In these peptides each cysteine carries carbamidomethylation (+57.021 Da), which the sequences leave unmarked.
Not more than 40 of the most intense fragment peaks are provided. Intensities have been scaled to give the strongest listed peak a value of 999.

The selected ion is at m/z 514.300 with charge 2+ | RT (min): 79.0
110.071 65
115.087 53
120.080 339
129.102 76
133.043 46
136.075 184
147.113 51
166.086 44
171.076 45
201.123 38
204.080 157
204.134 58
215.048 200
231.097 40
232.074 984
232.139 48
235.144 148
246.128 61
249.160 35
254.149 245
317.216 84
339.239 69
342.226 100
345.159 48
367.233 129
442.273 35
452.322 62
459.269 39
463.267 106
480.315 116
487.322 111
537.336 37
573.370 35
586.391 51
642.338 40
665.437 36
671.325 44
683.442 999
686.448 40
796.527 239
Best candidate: ACIPVGLLGK [99%]
PTMs: only the fixed ones
Matched intensity: 66%
Bond coverage: 7 of 9
From protein: Probable ATP-dependent RNA helicase DDX27 (Ddx27, A0A8C2M796)
Taxon: Cricetulus griseus
Peaks accounted for: 147.11 -> y1, 204.13 -> y2, 317.22 -> y3, 487.32 -> y5, 586.39 -> y6, 683.44 -> y7, 342.23 -> y7++, 796.53 -> y8, 232.07 -> b2, 345.16 -> b3, 129.10 -> y1-H2O, 204.08 -> a2, 254.15 -> internal PVG, 367.23 -> internal IPVG, 480.32 -> internal PVGLL, 537.34 -> internal PVGLLG, 133.04 -> imm C(cam)

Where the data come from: The sample material stems from Cricetulus griseus. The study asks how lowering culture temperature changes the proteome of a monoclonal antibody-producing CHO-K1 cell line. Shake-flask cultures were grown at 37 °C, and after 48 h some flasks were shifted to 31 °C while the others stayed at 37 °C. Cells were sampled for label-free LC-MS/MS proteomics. Recorded for this sample: strain: CHO-K1 (monoclonal antibody producing); material: cells; medium: SFM-II; treatment: temperature shift to 31 °C. Enzymatic digestion was performed using trypsin. How were the spectra acquired? On Orbitrap Eclipse, using HCD.